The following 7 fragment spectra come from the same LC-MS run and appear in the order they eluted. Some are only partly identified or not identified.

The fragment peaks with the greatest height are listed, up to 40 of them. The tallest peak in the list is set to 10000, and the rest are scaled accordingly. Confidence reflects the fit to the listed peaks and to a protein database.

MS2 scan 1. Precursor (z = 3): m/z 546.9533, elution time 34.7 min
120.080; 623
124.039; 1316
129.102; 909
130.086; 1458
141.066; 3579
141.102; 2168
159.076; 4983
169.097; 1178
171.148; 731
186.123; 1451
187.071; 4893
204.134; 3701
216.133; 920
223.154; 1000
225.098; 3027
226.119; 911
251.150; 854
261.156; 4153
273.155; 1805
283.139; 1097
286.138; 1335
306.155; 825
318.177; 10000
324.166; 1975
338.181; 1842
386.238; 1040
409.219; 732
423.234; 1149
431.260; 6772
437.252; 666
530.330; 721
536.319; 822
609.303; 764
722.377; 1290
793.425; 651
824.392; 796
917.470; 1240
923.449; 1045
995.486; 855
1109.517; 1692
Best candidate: unknown

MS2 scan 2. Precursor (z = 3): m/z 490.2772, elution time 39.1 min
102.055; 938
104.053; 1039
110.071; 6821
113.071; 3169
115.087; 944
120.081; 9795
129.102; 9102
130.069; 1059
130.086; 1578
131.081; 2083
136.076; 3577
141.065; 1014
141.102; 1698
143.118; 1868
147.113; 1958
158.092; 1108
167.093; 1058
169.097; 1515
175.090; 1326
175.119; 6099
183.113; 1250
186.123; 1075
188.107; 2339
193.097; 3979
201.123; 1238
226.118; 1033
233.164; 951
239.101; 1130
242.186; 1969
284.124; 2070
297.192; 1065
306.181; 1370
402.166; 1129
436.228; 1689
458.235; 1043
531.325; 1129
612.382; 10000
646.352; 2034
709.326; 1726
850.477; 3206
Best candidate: [Carbamidomethyl]-MAPPQISAEVLKK [0.25]; else MAPPQISAEVLK[Carbamidomethyl]K [0.05]
Fragment ions, assuming the first:
102.055; 938 imm. E
104.053; 1039 imm. M
110.071; 6821 n/a
113.071; 3169 n/a
115.087; 944 n/a
120.081; 9795 n/a
129.102; 9102 y1-H2O
130.069; 1059 n/a
130.086; 1578 y1-NH3
131.081; 2083 n/a
136.076; 3577 n/a
141.065; 1014 n/a
141.102; 1698 n/a
143.118; 1868 n/a
147.113; 1958 y1
158.092; 1108 n/a
167.093; 1058 n/a
169.097; 1515 n/a
175.090; 1326 n/a
175.119; 6099 n/a
183.113; 1250 n/a
186.123; 1075 n/a
188.107; 2339 n/a
193.097; 3979 n/a
201.123; 1238 n/a
226.118; 1033 n/a
233.164; 951 n/a
239.101; 1130 n/a
242.186; 1969 n/a
284.124; 2070 n/a
297.192; 1065 n/a
306.181; 1370 n/a
402.166; 1129 n/a
436.228; 1689 n/a
458.235; 1043 n/a
531.325; 1129 n/a
612.382; 10000 n/a
646.352; 2034 n/a
709.326; 1726 n/a
850.477; 3206 n/a

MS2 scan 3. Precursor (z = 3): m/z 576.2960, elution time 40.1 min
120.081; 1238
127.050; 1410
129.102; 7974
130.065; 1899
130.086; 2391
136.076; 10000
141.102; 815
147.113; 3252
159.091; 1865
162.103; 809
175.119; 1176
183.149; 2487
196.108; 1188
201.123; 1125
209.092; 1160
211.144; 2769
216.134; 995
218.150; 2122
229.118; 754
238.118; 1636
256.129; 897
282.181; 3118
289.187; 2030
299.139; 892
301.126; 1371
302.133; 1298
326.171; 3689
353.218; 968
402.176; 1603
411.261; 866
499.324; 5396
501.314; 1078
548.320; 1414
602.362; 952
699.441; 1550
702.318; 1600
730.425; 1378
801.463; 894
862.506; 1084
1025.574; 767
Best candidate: [Carbamidomethyl]-DKTYHYYSLPLAAK [0.40]; else DKTYH[Carbamidomethyl]YYSLPLAAK [0.25]; else DK[Carbamidomethyl]TYHYYSLPLAAK [0.10]
Fragment ions, assuming the first:
120.081; 1238 n/a
127.050; 1410 n/a
129.102; 7974 y1-H2O
130.065; 1899 n/a
130.086; 2391 y1-NH3
136.076; 10000 imm. Y
141.102; 815 n/a
147.113; 3252 y1
159.091; 1865 n/a
162.103; 809 n/a
175.119; 1176 n/a
183.149; 2487 n/a
196.108; 1188 n/a
201.123; 1125 y2-NH3
209.092; 1160 n/a
211.144; 2769 n/a
216.134; 995 n/a
218.150; 2122 y2
229.118; 754 n/a
238.118; 1636 n/a
256.129; 897 n/a
282.181; 3118 int. PLA
289.187; 2030 y3
299.139; 892 n/a
301.126; 1371 n/a
302.133; 1298 n/a
326.171; 3689 n/a
353.218; 968 int. PLAA
402.176; 1603 int. TYH
411.261; 866 int. SLPL
499.324; 5396 y5
501.314; 1078 n/a
548.320; 1414 n/a
602.362; 952 n/a
699.441; 1550 y7
702.318; 1600 b5
730.425; 1378 n/a
801.463; 894 n/a
862.506; 1084 y8
1025.574; 767 y9

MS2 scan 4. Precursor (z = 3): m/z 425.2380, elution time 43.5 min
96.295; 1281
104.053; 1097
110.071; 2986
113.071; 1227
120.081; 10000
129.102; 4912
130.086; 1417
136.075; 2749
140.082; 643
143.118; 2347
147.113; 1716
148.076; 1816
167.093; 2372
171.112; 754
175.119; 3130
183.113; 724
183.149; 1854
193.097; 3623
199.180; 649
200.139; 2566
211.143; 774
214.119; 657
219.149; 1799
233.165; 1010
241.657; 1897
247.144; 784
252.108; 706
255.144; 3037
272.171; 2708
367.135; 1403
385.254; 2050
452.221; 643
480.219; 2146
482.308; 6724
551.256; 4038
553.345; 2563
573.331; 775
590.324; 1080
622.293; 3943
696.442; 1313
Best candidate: [Carbamidomethyl]-HGDLAAVAPLPR [0.50]; else H[Carbamidomethyl]GDLAAVAPLPR [0.20]
Fragment ions, assuming the first:
96.295; 1281 n/a
104.053; 1097 n/a
110.071; 2986 imm. H
113.071; 1227 n/a
120.081; 10000 n/a
129.102; 4912 n/a
130.086; 1417 n/a
136.075; 2749 n/a
140.082; 643 n/a
143.118; 2347 int. AV-CO
147.113; 1716 n/a
148.076; 1816 n/a
167.093; 2372 a1
171.112; 754 int. AV
175.119; 3130 y1
183.113; 724 n/a
183.149; 1854 int. PL-CO
193.097; 3623 n/a
199.180; 649 n/a
200.139; 2566 n/a
211.143; 774 int. PL
214.119; 657 n/a
219.149; 1799 n/a
233.165; 1010 n/a
241.657; 1897 y4^2
247.144; 784 n/a
252.108; 706 b2
255.144; 3037 y2-NH3
272.171; 2708 y2
367.135; 1403 b3
385.254; 2050 y3
452.221; 643 a4
480.219; 2146 b4
482.308; 6724 y4
551.256; 4038 b5
553.345; 2563 y5
573.331; 775 n/a
590.324; 1080 n/a
622.293; 3943 b6
696.442; 1313 n/a

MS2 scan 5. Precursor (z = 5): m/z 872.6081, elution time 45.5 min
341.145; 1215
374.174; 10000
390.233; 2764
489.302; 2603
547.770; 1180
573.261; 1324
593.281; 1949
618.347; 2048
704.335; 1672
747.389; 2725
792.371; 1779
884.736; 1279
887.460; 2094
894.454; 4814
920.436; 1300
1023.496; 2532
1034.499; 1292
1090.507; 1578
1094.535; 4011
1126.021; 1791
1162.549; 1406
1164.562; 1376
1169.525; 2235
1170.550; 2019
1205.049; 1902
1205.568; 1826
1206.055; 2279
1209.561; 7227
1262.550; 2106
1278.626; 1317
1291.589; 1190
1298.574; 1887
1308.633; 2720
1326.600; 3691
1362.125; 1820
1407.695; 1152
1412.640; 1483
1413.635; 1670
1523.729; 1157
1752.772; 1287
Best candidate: LMEIAQQQHAQQQTAGADASANNAKDDDVVDAEFEEVKDK selected as M+1 [0.80]; else LMEIAQQQHAQQ[Deamidated]QTAGADASANNAKDDDVVDAEFEEVKDK [0.05]
Taxon: Escherichia coli
Fragment ions, assuming the first:
341.145; 1215 n/a
374.174; 10000 b3
390.233; 2764 y3
489.302; 2603 y4
547.770; 1180 y9^2
573.261; 1324 n/a
593.281; 1949 n/a
618.347; 2048 y5
704.335; 1672 n/a
747.389; 2725 y6
792.371; 1779 n/a
884.736; 1279 y25^3
887.460; 2094 n/a
894.454; 4814 y7
920.436; 1300 n/a
1023.496; 2532 y8
1034.499; 1292 n/a
1090.507; 1578 y19^2
1094.535; 4011 y9
1126.021; 1791 y20^2
1162.549; 1406 n/a
1164.562; 1376 n/a
1169.525; 2235 y21^2
1170.550; 2019 n/a
1205.049; 1902 y22^2
1205.568; 1826 n/a
1206.055; 2279 n/a
1209.561; 7227 y10
1262.550; 2106 y23^2
1278.626; 1317 b11
1291.589; 1190 y11-NH3
1298.574; 1887 n/a
1308.633; 2720 y11
1326.600; 3691 y25^2
1362.125; 1820 y26^2
1407.695; 1152 y12
1412.640; 1483 y27^2
1413.635; 1670 n/a
1523.729; 1157 n/a
1752.772; 1287 y15

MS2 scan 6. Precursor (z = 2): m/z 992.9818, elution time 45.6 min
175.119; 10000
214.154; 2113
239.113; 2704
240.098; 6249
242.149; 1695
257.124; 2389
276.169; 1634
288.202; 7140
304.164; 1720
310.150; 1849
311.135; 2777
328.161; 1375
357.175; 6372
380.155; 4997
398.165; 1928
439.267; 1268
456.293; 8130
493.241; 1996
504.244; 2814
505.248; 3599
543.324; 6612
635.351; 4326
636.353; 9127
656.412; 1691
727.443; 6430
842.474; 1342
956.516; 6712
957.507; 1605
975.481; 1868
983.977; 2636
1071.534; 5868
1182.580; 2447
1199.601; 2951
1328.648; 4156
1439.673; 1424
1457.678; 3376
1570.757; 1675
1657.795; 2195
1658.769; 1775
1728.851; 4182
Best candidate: QQASLEEQN[Deamidated]NDALSPAIR [0.80]; else QQASLEEQNN[Deamidated]DALSPAIR [0.20]
Taxon: Escherichia coli
Fragment ions, assuming the first:
175.119; 10000 y1
214.154; 2113 n/a
239.113; 2704 b2-H2O
240.098; 6249 b2-NH3
242.149; 1695 n/a
257.124; 2389 b2
276.169; 1634 n/a
288.202; 7140 y2
304.164; 1720 n/a
310.150; 1849 b3-H2O
311.135; 2777 b3-NH3
328.161; 1375 b3
357.175; 6372 n/a
380.155; 4997 n/a
398.165; 1928 b4-NH3
439.267; 1268 y4-NH3
456.293; 8130 y4
493.241; 1996 n/a
504.244; 2814 n/a
505.248; 3599 n/a
543.324; 6612 y5
635.351; 4326 n/a
636.353; 9127 n/a
656.412; 1691 y6
727.443; 6430 y7
842.474; 1342 y8
956.516; 6712 y9
957.507; 1605 n/a
975.481; 1868 n/a
983.977; 2636 precursor-H2O^2
1071.534; 5868 y10
1182.580; 2447 y11-NH3
1199.601; 2951 y11
1328.648; 4156 y12
1439.673; 1424 y13-H2O
1457.678; 3376 y13
1570.757; 1675 y14
1657.795; 2195 y15
1658.769; 1775 n/a
1728.851; 4182 y16

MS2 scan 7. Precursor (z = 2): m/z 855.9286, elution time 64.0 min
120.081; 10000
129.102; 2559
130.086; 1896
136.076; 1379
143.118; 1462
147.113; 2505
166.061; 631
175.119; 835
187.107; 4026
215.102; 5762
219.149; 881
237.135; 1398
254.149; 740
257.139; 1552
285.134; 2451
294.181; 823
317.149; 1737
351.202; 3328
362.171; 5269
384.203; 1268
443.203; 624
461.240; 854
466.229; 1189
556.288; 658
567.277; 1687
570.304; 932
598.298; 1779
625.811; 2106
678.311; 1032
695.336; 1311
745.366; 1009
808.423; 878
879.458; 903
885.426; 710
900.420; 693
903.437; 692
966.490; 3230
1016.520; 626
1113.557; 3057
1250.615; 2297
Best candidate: DVFVHFSAIQTN[Deamidated]GFK [0.99]
Explained intensity: 88%
Bond coverage: 13 of 14
Taxon: Escherichia coli
Residues the ladder does not order: D1-V2
Fragment ions:
120.081; 10000 imm. F
129.102; 2559 y1-H2O
130.086; 1896 y1-NH3
136.076; 1379 n/a
143.118; 1462 n/a
147.113; 2505 y1
166.061; 631 n/a
175.119; 835 n/a
187.107; 4026 a2
215.102; 5762 b2
219.149; 881 n/a
237.135; 1398 int. VH
254.149; 740 n/a
257.139; 1552 int. HF-CO
285.134; 2451 int. HF
294.181; 823 y2
317.149; 1737 n/a
351.202; 3328 y3
362.171; 5269 b3
384.203; 1268 int. FVH
443.203; 624 int. HFSA
461.240; 854 b4
466.229; 1189 y4
556.288; 658 n/a
567.277; 1687 y5
570.304; 932 a5
598.298; 1779 b5
625.811; 2106 y11^2
678.311; 1032 y6-NH3
695.336; 1311 y6
745.366; 1009 b6
808.423; 878 y7
879.458; 903 y8
885.426; 710 b8-H2O
900.420; 693 n/a
903.437; 692 b8
966.490; 3230 y9
1016.520; 626 b9
1113.557; 3057 y10
1250.615; 2297 y11

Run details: Sample organism: Escherichia coli. The digest was prepared with trypsin. For these measurements the instrument was Q Exactive and fragmentation was done by HCD.